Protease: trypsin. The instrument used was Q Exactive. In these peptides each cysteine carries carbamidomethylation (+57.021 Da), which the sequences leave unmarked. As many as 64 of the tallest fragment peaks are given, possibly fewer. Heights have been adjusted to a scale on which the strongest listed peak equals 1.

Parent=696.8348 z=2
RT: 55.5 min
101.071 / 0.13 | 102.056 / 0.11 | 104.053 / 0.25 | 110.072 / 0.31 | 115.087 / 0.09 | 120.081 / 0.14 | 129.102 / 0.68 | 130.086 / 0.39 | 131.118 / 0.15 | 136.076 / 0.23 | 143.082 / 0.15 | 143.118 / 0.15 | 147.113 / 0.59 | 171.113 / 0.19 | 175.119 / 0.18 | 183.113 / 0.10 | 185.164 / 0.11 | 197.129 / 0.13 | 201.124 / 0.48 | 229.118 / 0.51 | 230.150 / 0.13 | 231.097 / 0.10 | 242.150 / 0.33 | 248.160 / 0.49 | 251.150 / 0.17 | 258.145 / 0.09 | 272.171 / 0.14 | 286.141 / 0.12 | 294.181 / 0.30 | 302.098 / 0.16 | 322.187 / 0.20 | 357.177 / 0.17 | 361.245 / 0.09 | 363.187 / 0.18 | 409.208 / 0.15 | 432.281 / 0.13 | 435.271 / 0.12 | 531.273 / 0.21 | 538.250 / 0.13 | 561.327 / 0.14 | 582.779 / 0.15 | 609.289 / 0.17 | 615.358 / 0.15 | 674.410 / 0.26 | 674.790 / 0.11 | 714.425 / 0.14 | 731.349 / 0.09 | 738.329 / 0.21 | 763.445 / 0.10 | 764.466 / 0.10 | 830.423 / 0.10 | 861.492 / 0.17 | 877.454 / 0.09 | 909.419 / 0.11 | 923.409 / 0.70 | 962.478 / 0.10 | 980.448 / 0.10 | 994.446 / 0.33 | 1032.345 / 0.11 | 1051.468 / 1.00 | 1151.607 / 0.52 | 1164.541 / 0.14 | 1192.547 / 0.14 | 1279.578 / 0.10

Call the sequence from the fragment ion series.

A precursor at m/z 696.8348 with charge 2+ means a neutral mass of 1391.655 Da.

The y-ion series, read from the C-terminus, with a start of 19.018 (water plus a proton):
y1 147.113: +128.095 = K
y2 294.181: +147.068 = F
y3 409.208: +115.027 = D
y4 538.250: +129.042 = E
y5 609.289: +71.039 = A
y6 738.329: +129.040 = E
y8 923.409: +185.080 = a mass that would fit A + N, or G + Q
y9 994.446: +71.037 = A
y10 1051.468: +57.022 = G
y11 1164.541: +113.073 = L/I
y12 1279.578: +115.037 = D
Remaining mass between the last y ion and MH+: 113.08 = L/I

Partial sequence: LDLGA[185.080 Da]EAEDFK. Mass does not tell L from I, so L stands for either.

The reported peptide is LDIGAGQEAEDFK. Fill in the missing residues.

185.080: GQ, 185.080 by calculation
Its calculated mass is 1391.657 Da, and the precursor gives 1391.655.

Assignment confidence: confident
Marked peaks: imm. Q = 101.071, imm. E = 102.056, imm. F = 120.081, y1-H2O = 129.102, y1-NH3 = 130.086, y1 = 147.113, a2 = 201.124, b2 = 229.118, internal-IGA = 242.150, internal-DIG = 286.141, y2 = 294.181, internal-DIGA = 357.177, y3 = 409.208, y4 = 538.250, y11^2 = 582.779, y5 = 609.289, y6 = 738.329, y8 = 923.409, y9 = 994.446, y10 = 1051.468, y11 = 1164.541, y12 = 1279.578